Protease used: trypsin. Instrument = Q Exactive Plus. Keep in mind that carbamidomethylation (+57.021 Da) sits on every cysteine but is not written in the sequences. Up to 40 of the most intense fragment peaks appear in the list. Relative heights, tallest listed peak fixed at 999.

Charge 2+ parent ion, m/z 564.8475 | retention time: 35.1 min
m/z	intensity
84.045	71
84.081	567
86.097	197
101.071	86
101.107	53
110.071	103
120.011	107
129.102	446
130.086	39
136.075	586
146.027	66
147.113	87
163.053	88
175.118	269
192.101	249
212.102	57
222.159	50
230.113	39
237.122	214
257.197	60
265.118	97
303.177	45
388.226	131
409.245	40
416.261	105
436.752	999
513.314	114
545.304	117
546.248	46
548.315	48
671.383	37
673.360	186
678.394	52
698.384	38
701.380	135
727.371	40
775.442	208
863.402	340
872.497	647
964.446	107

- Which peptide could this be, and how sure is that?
  - KKPPIQYVR (fairly high)

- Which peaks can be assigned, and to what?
  436.752 y7^2, 872.497 y7, 136.075 immonium Y, 84.081 immonium K-17, 175.118 y1, 775.442 y6, 86.097 immonium L/I, 388.226 y6^2, 101.071 immonium Q, 84.045 immonium Q-17, 257.197 b2, 101.107 a1, 678.394 y5, 698.384 internal PPIQYV

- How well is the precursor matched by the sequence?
  m/z calculated: 564.8480. Resulting error: -0.9 ppm.

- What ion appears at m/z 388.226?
  The peak at m/z 388.226 is assigned to y6^2, which represents the last 6 residues (PIQYVR), charge 2+.

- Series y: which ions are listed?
  y1, y5, y6 and y7.